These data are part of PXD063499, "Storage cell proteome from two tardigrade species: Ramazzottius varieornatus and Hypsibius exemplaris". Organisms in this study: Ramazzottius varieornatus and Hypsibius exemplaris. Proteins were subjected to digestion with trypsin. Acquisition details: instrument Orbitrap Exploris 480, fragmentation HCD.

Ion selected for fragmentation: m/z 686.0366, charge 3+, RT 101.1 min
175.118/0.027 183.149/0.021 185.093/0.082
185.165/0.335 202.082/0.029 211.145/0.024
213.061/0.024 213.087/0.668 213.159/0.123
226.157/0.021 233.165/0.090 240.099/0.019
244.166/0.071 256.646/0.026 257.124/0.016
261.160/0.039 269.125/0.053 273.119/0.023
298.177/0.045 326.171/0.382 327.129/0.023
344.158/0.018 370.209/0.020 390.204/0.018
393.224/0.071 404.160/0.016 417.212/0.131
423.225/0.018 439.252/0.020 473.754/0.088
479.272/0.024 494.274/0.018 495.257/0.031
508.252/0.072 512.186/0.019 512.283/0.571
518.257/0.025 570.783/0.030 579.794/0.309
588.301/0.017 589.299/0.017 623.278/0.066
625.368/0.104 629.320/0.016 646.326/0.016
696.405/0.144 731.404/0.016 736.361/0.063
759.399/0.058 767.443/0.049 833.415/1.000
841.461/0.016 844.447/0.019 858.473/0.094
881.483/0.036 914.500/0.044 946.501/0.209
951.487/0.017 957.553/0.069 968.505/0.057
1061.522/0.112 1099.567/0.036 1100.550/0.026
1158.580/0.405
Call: FLEQAGLVVMSNAAIPGNPK - 99%
Formula: C92H150N24O27S
Mass error: +2.8 ppm
Share of listed intensity explained: 37%
Bond coverage: 15 of 19
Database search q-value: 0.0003
Source protein: TEP1-F (RvY_13322, A0A1D1VMF5)
Protein positions: 684-703
Neutral mass: 2055.088 Da
Fragment assignments: y2-H2O 226.157, a2 233.165, y2 244.166, y5²⁺ 256.646, int(QAG) 257.124, b2 261.160, int(PGN) 269.125, int(SNA) 273.119, int(SNAA) 344.158, int(QAGL) 370.209, b3 390.204, int(MSNA) 404.160, y5-NH3 495.257, y5 512.283, b4 518.257, b5 589.299, y6 625.368, b6 646.326, y7 696.405, b7 759.399, y8 767.443, b8 858.473, y9 881.483, y19-NH3²⁺ 946.501, y10-NH3 951.487, b9 957.553, y10 968.505, y11 1099.567, b11-NH3 1158.580